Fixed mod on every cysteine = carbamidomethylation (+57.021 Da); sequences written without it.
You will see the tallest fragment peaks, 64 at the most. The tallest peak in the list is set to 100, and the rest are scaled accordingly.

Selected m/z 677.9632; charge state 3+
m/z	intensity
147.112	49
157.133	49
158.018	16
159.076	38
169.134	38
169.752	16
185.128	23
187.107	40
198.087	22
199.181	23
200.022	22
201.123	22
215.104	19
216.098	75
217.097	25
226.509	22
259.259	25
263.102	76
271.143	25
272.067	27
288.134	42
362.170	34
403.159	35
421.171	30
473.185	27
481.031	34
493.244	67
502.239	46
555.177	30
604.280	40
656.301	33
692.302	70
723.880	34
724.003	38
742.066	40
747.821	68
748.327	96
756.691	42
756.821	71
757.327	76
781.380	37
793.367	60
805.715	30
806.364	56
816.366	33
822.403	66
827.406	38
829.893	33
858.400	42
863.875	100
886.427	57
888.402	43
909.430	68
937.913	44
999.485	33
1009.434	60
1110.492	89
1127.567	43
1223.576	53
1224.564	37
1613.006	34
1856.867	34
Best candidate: GTFDVECLTTDHYTGGMK
Confidence: high, 99%
Modifications: only the fixed ones
Chemical formula: C86H130N22O31S2
Calculated monoisotopic mass: 2030.8714 Da
Bonds covered: 12 of 17
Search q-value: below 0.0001
Observed mass: 2030.868 Da
Fragment ions:
| m/z | ion |
|---|---|
| 147.112 | y(1) |
| 159.076 | b(2) |
| 198.087 | int(TGG-H2O) |
| 216.098 | int(TGG) |
| 288.134 | b(3)-H2O |
| 362.170 | int(FDV) |
| 403.159 | b(4)-H2O |
| 421.171 | b(4) |
| 493.244 | y(5) |
| 502.239 | b(5)-H2O |
| 656.301 | y(6) |
| 692.302 | y(12)(2+) |
| 747.821 | y(13)-H2O(2+) |
| 748.327 | y(13)-NH3(2+) |
| 756.821 | y(13)(2+) |
| 757.327 | y(13)(2+) isotope |
| 793.367 | y(7) |
| 806.364 | y(14)(2+) |
| 863.875 | y(15)(2+) |
| 1009.434 | y(9) |
| 1110.492 | y(10) |
| 1223.576 | y(11) |

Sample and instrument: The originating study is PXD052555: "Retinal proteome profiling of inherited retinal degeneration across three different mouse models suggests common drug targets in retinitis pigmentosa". Material from Mus musculus was analysed. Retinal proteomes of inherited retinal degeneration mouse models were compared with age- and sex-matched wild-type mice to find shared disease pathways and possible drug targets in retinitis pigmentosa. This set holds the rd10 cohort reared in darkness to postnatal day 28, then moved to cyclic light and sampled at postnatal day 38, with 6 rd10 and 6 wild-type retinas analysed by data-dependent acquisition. Experimental condition: material: retina; genotype: Pde6b rd10 homozygous; health: retinitis pigmentosa model; time: postnatal day 38; setting: dark rearing to postnatal day 28, then cyclic light rearing for 9 days; sex: female. enzyme=trypsin. Spectra from Q Exactive, fragmentation method HCD.